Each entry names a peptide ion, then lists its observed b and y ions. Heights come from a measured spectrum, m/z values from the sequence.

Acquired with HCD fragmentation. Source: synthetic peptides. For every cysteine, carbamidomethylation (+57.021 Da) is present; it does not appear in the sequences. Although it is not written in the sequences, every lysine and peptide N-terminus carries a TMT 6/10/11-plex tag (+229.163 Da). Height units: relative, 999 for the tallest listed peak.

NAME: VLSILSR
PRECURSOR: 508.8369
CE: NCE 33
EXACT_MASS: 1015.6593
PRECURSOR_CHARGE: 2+
642.439 999 (b(4))
175.119 989 (y(1))
688.435 859 (y(6))
755.523 819 (b(5))
329.239 639 (b(1))
529.355 539 (b(3))
842.555 440 (b(6))
442.323 260 (b(2))
575.351 260 (y(5))
488.319 170 (y(4))
262.151 60 (y(2))
375.235 60 (y(3))
$$$$

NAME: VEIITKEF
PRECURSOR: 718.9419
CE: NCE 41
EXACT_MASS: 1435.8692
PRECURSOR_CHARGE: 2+
458.281 999 (b(2))
571.365 629 (b(3))
329.239 350 (b(1))
684.449 340 (b(4))
753.434 280 (y(4))
652.387 160 (y(3))
866.518 160 (y(5))
785.497 130 (b(5))
1108.645 120 (y(7))
979.603 90 (y(6))
571.881 60 (b(6) 2+)
636.402 50 (b(7) 2+)
$$$$

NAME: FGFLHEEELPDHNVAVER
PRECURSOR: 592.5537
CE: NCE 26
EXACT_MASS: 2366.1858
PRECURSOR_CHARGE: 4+
598.960 999 (b(13) 3+)
772.385 549 (b(11) 2+)
560.945 509 (b(12) 3+)
474.267 470 (y(4))
631.983 460 (b(14) 3+)
416.239 440 (b(5) 2+)
694.413 440 (b(4))
768.868 410 (y(13) 2+)
609.803 380 (b(8) 2+)
573.336 370 (y(5))
687.378 360 (y(6))
666.345 340 (b(9) 2+)
412.722 280 (y(7) 2+)
558.601 280 (y(14) 3+)
575.304 250 (y(10) 2+)
480.761 220 (b(6) 2+)
581.328 220 (b(3))
704.347 210 (y(12) 2+)
655.662 160 (b(15) 3+)
518.762 150 (y(9) 2+)
545.282 130 (b(7) 2+)
175.119 120 (y(1))
403.230 60 (y(3))
639.826 60 (y(11) 2+)
837.398 60 (y(14) 2+)
1036.517 60 (y(9))
731.699 50 (b(17) 3+)
$$$$

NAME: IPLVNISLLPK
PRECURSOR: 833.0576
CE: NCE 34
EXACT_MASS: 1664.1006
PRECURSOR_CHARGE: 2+
343.254 999 (b(1))
473.328 929 (y(2))
1322.861 250 (y(10))
786.529 200 (y(5))
586.413 180 (y(3))
661.934 150 (y(10) 2+)
652.460 110 (b(4))
1192.787 110 (b(9))
1013.656 100 (y(7))
766.502 90 (b(5))
553.391 80 (b(3))
699.497 80 (y(4))
879.586 70 (b(6))
1079.703 70 (b(8))
899.613 60 (y(6))
376.276 50 (y(1))
966.619 50 (b(7))
440.307 30 (b(2))
1112.724 30 (y(8))
$$$$

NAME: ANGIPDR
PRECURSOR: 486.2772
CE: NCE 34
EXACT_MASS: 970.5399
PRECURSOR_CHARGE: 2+
175.119 999 (y(1))
585.356 390 (b(4))
797.435 280 (b(6))
472.272 240 (b(3))
301.207 100 (b(1))
387.199 90 (y(3))
415.250 50 (b(2))
671.347 50 (y(6))
500.283 10 (y(4))
$$$$

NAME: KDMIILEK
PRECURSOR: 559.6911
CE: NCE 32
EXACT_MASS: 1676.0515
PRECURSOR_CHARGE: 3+
351.731 999 (b(2) 2+)
473.793 669 (b(4) 2+)
530.335 629 (b(5) 2+)
618.402 470 (y(3))
417.251 450 (b(3) 2+)
731.486 370 (y(4))
505.318 350 (y(2))
586.878 300 (b(6) 2+)
975.611 280 (y(6))
376.276 200 (y(1))
651.399 180 (b(7) 2+)
844.570 110 (y(5))
946.580 70 (b(4))
294.218 50 (b(1) 2+)
1059.664 50 (b(5))
833.496 40 (b(3))
702.455 30 (b(2))
1090.638 30 (y(7))
1172.748 20 (b(6))
1301.790 20 (b(7))
$$$$

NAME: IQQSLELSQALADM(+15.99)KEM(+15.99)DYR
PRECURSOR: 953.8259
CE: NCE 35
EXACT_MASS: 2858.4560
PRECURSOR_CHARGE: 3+
338.182 999 (y(2))
928.530 368 (b(6))
343.254 184 (b(1))
1041.614 161 (b(7))
686.403 126 (b(4))
799.488 126 (b(5))
471.313 103 (b(2))
599.371 103 (b(3))
175.119 92 (y(1))
1128.646 92 (b(8))
1327.742 80 (b(10))
1626.890 80 (b(13))
617.294 46 (y(7) 2+)
1256.705 46 (b(9))
1261.648 34 (b(18) 2+)
1440.826 34 (b(11))
453.209 23 (y(3))
1066.095 23 (b(15) 2+)
1130.617 23 (b(16) 2+)
1511.863 23 (b(12))
600.245 11 (y(4))
766.868 11 (y(10) 2+)
$$$$